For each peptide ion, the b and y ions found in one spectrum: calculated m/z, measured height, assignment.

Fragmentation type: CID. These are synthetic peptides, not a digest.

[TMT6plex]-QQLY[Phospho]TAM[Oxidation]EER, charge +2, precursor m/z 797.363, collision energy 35
304.1616; 1.00 y2
358.2288; 0.87 b1
376.6658; 0.09 y6++
433.2041; 0.36 y3
486.2874; 0.77 b2
498.1806; 0.08 y7++
554.7227; 0.01 y8++
580.2396; 0.22 y4
599.3714; 0.52 b3
618.7520; 0.02 y9++
651.2767; 0.17 y5
752.3243; 0.41 y6
842.4011; 0.50 b4
943.4488; 0.29 b5
995.3540; 0.37 y7
1014.4859; 0.86 b6
1108.4381; 0.51 y8
1161.5212; 0.36 b7
1236.4966; 0.05 y9
1290.5638; 0.76 b8
1419.6064; 0.61 b9

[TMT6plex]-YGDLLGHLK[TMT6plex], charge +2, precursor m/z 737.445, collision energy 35
342.2237; 0.01 y4++
376.2757; 0.37 y1
393.2336; 0.10 b1
398.7657; 0.01 y5++
450.2550; 0.04 b2
489.3598; 0.28 y2
493.2689; 0.04 b7++
512.8213; 0.01 y7++
541.3320; 0.01 y8++
549.8109; 0.03 b8++
565.2819; 1.00 b3
626.4187; 0.13 y3
678.3660; 0.20 b4
683.4402; 0.43 y4
791.4501; 0.22 b5
796.5242; 0.13 y5
848.4716; 0.17 b6
909.6083; 0.78 y6
985.5305; 0.20 b7
1024.6353; 0.03 y7
1081.6567; 0.13 y8
1098.6145; 0.24 b8

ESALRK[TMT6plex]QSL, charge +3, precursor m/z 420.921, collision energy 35
132.1019; 0.11 y1
219.1339; 0.79 y2
347.1925; 0.21 y3
352.7289; 0.18 y4++
401.2031; 1.00 b4
430.7794; 0.57 y5++
487.3214; 0.14 y6++
521.8140; 0.04 b7++
522.8400; 0.18 y7++
557.3042; 0.29 b5
565.3300; 0.18 b8++
566.3560; 0.29 y8++

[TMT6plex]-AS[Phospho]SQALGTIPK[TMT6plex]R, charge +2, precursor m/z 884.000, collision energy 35
301.2073; 0.05 b1
468.2057; 0.06 b2
542.8557; 0.01 y8++
555.2377; 0.01 b3
629.4296; 1.00 y3
650.4009; 0.09 y10++
683.2963; 0.07 b4
733.9001; 0.04 y11++
742.5137; 0.21 y4
754.3334; 0.15 b5
796.9443; 0.06 b11++
843.5613; 0.91 y5
867.4175; 0.23 b6
900.5828; 0.42 y6
924.4389; 0.05 b7
1013.6669; 0.20 y7
1025.4866; 0.01 b8
1084.7040; 0.19 y8
1138.5707; 0.08 b9
1212.7626; 0.10 y9
1299.7946; 0.34 y10
1466.7930; 0.03 y11
1592.8813; 0.06 b11

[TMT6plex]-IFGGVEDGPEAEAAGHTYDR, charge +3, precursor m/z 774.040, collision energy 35
227.1082; 0.06 y3++
290.1459; 0.02 y2
343.2543; 0.14 b1
346.1616; 0.05 y5++
374.6723; 0.05 y6++
410.1908; 0.07 y7++
445.7094; 0.12 y8++
453.2092; 0.14 y3
490.3227; 0.11 b2
510.2307; 0.12 y9++
547.3442; 0.07 b3
554.2569; 0.35 y4
604.3656; 0.19 b4
687.3077; 0.07 y13++
691.3158; 0.28 y5
703.4340; 0.75 b5
744.8211; 0.22 y14++
748.3373; 0.91 y6
809.3424; 0.05 y15++
819.3744; 0.65 y7
832.4766; 0.64 b6
858.8766; 0.04 y16++
883.9310; 0.14 b16++
887.3874; 0.06 y17++
890.4115; 0.64 y8
915.8981; 0.07 y18++
947.5035; 1.00 b7
1004.5250; 0.79 b8
1015.9865; 0.02 b18++
1019.4541; 0.49 y9
1073.5000; 0.68 b19++
1090.4912; 0.22 y10
1219.5338; 0.05 y11
1230.6204; 0.19 b10
1301.6575; 0.06 b11
1316.5865; 0.05 y12
1373.6080; 0.05 y13
1430.7001; 0.07 b12
1488.6350; 0.02 y14
1501.7372; 0.04 b13
1572.7743; 0.05 b14
1629.7958; 0.06 b15

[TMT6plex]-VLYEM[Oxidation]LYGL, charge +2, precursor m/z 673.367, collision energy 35
329.2386; 0.02 b1
352.1867; 0.16 y3
442.3227; 0.05 b2
465.2708; 0.05 y4
605.3860; 0.07 b3
612.3062; 0.05 y5
734.4286; 0.07 b4
741.3488; 0.02 y6
881.4640; 0.28 b5
994.5481; 1.00 b6
1017.4962; 0.05 y8
1157.6115; 0.12 b7
1214.6328; 0.12 b8

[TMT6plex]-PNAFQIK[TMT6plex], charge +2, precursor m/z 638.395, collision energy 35
376.2757; 1.00 y1
441.2659; 0.32 b2
489.3598; 0.54 y2
512.3030; 0.53 b3
617.4184; 0.71 y3
659.3714; 0.41 b4
764.4868; 0.75 y4
787.4300; 0.76 b5
835.5239; 0.33 y5
900.5141; 0.62 b6
949.5668; 0.16 y6

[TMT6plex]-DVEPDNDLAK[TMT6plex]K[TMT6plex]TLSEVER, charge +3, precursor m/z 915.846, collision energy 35
345.1971; 0.20 b1
403.2299; 0.05 y3
417.2218; 0.01 y7++
444.2656; 0.07 b2
532.2725; 0.02 y4
573.3082; 0.27 b3
595.8508; 0.01 y8++
619.3046; 0.05 y5
670.3609; 0.03 b4
732.3887; 0.06 y6
774.4797; 0.05 y9++
778.4221; 0.04 b10++
785.3879; 0.36 b5
809.9982; 0.06 y10++
833.4363; 0.09 y7
866.5403; 1.00 y11++
899.4308; 0.05 b6
924.0538; 0.03 y12++
957.0510; 0.04 b11++
981.0752; 0.44 y13++
1007.5748; 0.03 b12++
1014.4578; 0.33 b7
1038.5887; 0.02 y14++
1064.1168; 0.06 b13++
1087.1151; 0.55 y15++
1107.6329; 0.03 b14++
1127.5417; 0.03 b8
1151.6364; 0.09 y16++
1172.1542; 0.08 b15++
1190.6942; 0.04 y8
1198.5789; 0.03 b9
1201.1705; 0.24 y17++
1221.6884; 0.05 b16++
1286.2097; 0.28 b17++

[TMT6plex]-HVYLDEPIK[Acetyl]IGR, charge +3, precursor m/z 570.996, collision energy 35
175.1190; 0.01 y1
232.1404; 0.13 y2
233.6524; 0.03 b2++
258.1686; 0.01 y4++
314.7107; 0.01 y5++
315.1841; 0.13 b3++
345.2245; 0.20 y3
363.2371; 1.00 y6++
367.2291; 0.05 b1
371.7261; 0.15 b4++
427.7584; 0.04 y7++
429.2396; 0.41 b5++
466.2975; 0.11 b2
485.2718; 0.10 y8++
493.7609; 0.97 b6++
515.3300; 0.24 y4
542.2872; 0.23 b7++
598.8293; 0.09 b8++
623.3455; 0.02 y10++
628.4141; 0.13 y5
629.3608; 0.26 b3
683.8820; 0.34 b9++
725.4669; 0.81 y6
740.4241; 0.20 b10++
742.4449; 0.13 b4
768.9348; 0.05 b11++
854.5094; 0.11 y7
857.4719; 0.10 b5
969.5364; 0.12 y8
986.5145; 0.28 b6
1082.6205; 0.03 y9
1083.5673; 0.02 b7

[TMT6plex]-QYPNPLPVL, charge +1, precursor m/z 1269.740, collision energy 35
358.2288; 0.02 b1
521.2921; 0.25 b2
538.3599; 0.03 y5
618.3448; 0.03 b3
732.3878; 0.34 b4
749.4556; 0.16 y7
829.4406; 0.10 b5
912.5189; 0.18 y8
942.5247; 1.00 b6
1039.5774; 0.03 b7
1138.6458; 0.46 b8

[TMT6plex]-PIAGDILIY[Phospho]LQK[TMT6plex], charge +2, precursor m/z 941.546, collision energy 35
376.2757; 0.20 y1
440.3070; 0.17 b2
504.3343; 0.07 y2
511.3441; 0.19 b3
568.3656; 0.08 b4
617.4184; 0.13 y3
683.3926; 1.00 b5
796.4766; 0.39 b6
860.4481; 0.30 y4
909.5607; 0.46 b7
973.5321; 0.18 y5
1022.6448; 0.27 b8
1086.6162; 0.38 y6
1199.7002; 0.62 y7
1265.6744; 0.08 b9
1314.7272; 0.09 y8
1371.7487; 0.21 y9
1378.7584; 0.09 b10
1442.7858; 0.18 y10
1506.8170; 0.11 b11
1555.8699; 0.04 y11

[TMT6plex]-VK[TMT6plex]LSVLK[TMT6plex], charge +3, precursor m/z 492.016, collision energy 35
188.6415; 0.03 y1++
329.2386; 0.27 b1
343.7519; 0.43 b2++
376.2757; 0.31 y1
400.2939; 0.41 b3++
443.8099; 1.00 b4++
489.3598; 0.06 y2
493.3441; 0.03 b5++
549.8862; 0.25 b6++
573.4047; 0.69 y6++
588.4282; 0.28 y3
675.4603; 0.35 y4
686.4965; 0.02 b2
788.5443; 0.14 y5
799.5806; 0.02 b3
886.6126; 0.02 b4
985.6810; 0.03 b5
1098.7651; 0.05 b6

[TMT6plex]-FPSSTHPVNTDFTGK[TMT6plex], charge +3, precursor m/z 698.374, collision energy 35
376.2757; 0.33 y1
377.2386; 0.14 b1
398.7238; 0.03 y5++
433.2972; 0.29 y2
443.7346; 0.36 b6++
449.2476; 0.03 y6++
474.2914; 0.07 b2
492.2610; 0.17 b7++
506.2691; 0.06 y7++
534.3448; 0.50 y3
541.7952; 0.56 b8++
555.8033; 0.04 y8++
561.3234; 0.07 b3
598.8167; 0.62 b9++
604.3297; 1.00 y9++
648.3555; 0.25 b4
649.3406; 0.26 b10++
672.8591; 0.22 y10++
681.4133; 0.82 y4
706.8540; 0.39 b11++
723.3829; 0.06 y11++
749.4031; 0.33 b5
766.8990; 0.07 y12++
780.3882; 0.21 b12++
796.4402; 0.35 y5
810.4150; 0.08 y13++
830.9120; 0.18 b13++
858.9413; 0.29 y14++
859.4228; 0.33 b14++
886.4620; 0.96 b6
897.4879; 0.25 y6
983.5148; 0.03 b7
1011.5308; 0.44 y7
1082.5833; 0.01 b8
1110.5992; 0.08 y8
1207.6520; 0.22 y9